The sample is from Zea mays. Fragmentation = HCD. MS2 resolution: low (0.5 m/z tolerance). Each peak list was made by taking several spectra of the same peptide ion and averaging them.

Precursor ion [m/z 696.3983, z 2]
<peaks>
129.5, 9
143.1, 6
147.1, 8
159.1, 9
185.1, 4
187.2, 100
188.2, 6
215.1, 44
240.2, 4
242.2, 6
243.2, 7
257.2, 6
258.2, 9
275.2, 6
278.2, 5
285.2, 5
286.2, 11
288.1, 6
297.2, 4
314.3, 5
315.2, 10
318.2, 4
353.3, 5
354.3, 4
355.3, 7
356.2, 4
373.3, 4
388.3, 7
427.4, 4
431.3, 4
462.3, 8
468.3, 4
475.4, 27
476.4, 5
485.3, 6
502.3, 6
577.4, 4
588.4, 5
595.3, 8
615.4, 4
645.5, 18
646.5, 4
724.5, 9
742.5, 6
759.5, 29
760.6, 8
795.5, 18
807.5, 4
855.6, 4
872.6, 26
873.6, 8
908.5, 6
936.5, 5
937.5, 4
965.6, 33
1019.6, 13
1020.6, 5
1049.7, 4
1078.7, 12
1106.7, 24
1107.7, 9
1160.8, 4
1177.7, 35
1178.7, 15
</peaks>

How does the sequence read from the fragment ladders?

In neutral form, the 2+ precursor at m/z 696.3983 has a mass of 1390.782 Da.

We read the y series from the C-terminus, starting from water plus a proton (19.018):
y1 147.1: +128.1 = K/Q
y2 275.2: +128.1 = K/Q
y3 388.3: +113.1 = L/I
y4 475.4: +87.1 = S
y5 588.4: +113.0 = L/I
y6 645.5: +57.1 = G
y7 759.5: +114.0 = N
y8 872.6: +113.1 = L/I
y9 1019.6: +147.0 = F
y10 1106.7: +87.1 = S
y11 1177.7: +71.0 = A
Mass difference, last y ion to MH+: 214.1 = a gap that could be D + V, or L/I + T

b ions: N-terminus first, starting mass one proton (1.007):
b2 215.1: +214.1 = a gap that could be D + V, or L/I + T
b3 286.2: +71.1 = A
b4 373.3: +87.1 = S

That gives (214.1 Da)ASFLNGLSL(K/Q)(K/Q); these steps do not settle the rest. Each L may be isoleucine.

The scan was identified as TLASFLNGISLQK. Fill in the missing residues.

TL accounts for the 214.1 gap (calc. 214.132).
Whole peptide: calculated 1390.782 Da, measured 1390.782.

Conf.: very high
Annotated peaks:
y(1)+: 147.1
a(2)+: 187.2
b(2)+: 215.1
y(2)-H2O+: 257.2
a(3)+ or y(2)-NH3+: 258.2
y(2)+: 275.2
b(3)+: 286.2
b(4)-H2O+: 355.3
b(4)+: 373.3
y(3)+: 388.3
y(4)+: 475.4
y(4)+ 13C: 476.4
b(5)-H2O+: 502.3
y(5)+: 588.4
b(6)-H2O+: 615.4
y(6)+: 645.5
y(6)+ 13C: 646.5
y(7)-NH3+: 742.5
y(7)+: 759.5
y(7)+ 13C: 760.6
y(8)-NH3+: 855.6
y(8)+: 872.6
y(8)+ 13C: 873.6
y(9)+: 1019.6
y(9)+ 13C: 1020.6
y(10)+: 1106.7
y(10)+ 13C: 1107.7
y(11)-NH3+: 1160.8
y(11)+: 1177.7
y(11)+ 13C: 1178.7